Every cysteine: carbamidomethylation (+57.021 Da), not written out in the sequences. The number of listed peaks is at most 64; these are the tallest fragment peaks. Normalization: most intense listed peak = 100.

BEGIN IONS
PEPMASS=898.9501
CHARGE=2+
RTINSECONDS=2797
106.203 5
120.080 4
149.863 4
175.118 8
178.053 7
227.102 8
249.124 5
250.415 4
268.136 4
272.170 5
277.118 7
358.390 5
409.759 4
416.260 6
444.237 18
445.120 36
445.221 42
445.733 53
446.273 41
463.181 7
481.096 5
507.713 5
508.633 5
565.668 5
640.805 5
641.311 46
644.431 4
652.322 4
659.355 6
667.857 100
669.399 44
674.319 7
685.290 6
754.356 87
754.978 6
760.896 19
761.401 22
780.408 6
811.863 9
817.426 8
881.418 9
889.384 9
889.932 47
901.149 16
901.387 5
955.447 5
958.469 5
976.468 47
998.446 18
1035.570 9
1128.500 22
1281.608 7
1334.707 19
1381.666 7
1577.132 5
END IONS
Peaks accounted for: [(175.118, "y(1)"), (416.260, "y(3)"), (669.399, "y(6)"), (1035.570, "y(9)"), (1334.707, "y(12)"), (667.857, "y(12) 2+"), (760.896, "y(14) 2+"), (277.118, "b(2)"), (463.181, "b(4)"), (1128.500, "b(10)"), (659.355, "y(12)-NH3 2+"), (249.124, "a(2)"), (889.932, "parent-H2O 2+"), (120.080, "immonium F"), (761.401, "y(14) 2+ isotope")]
Match: FEGEPTTHTQPGVQLR [probable]
Mods: none | Elemental formula: C78H121N23O26 | Error: +0.2 ppm | Explained intensity: 36% | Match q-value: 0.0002

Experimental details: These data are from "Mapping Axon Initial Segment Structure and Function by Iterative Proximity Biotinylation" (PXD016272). Taxon: Rattus norvegicus. Experimental condition: strain: Sprague-Dawley; material: primary hippocampal neurons; extract: streptavidin pull-down of biotinylated proteins. enzyme=trypsin. Fragmentation | HCD.